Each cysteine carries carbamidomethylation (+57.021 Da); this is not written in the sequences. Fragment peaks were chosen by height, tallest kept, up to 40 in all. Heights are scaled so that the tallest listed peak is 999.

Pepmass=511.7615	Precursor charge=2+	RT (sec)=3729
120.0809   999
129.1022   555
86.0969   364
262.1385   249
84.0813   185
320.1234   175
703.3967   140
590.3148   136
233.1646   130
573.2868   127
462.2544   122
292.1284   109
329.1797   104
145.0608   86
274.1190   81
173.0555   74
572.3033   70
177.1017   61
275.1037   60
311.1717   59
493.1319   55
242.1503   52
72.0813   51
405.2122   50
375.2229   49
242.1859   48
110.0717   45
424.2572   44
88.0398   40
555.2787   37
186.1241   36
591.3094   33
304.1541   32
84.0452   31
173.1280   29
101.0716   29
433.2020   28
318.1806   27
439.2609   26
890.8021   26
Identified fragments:
E-H2O immonium: 84.0452
K-NH3 immonium: 84.0813
L/I immonium: 86.0969
a_1+: 88.0398
F immonium: 120.0809
a_2+: 145.0608
b_2+: 173.0555
int(KL): 242.1859
a_3+: 292.1284
int(GFL): 318.1806
b_3+: 320.1234
y_5-H2O+: 572.3033
y_5-NH3+: 573.2868
y_5+: 590.3148
y_6+: 703.3967
Candidate sequences:
  DGFLEKLNS	low, 60%
Precursor neutral mass: 1021.508 Da

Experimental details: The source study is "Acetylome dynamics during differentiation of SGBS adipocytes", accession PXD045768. Sample organism: Homo sapiens. Experimental condition: strain: SGBS; material: differentiating adipocytes (cells); treatment: adipogenic differentiation; extract: acetyl-lysine immunoaffinity enriched peptides. The digest was prepared with trypsin. Instrument = Q Exactive HF.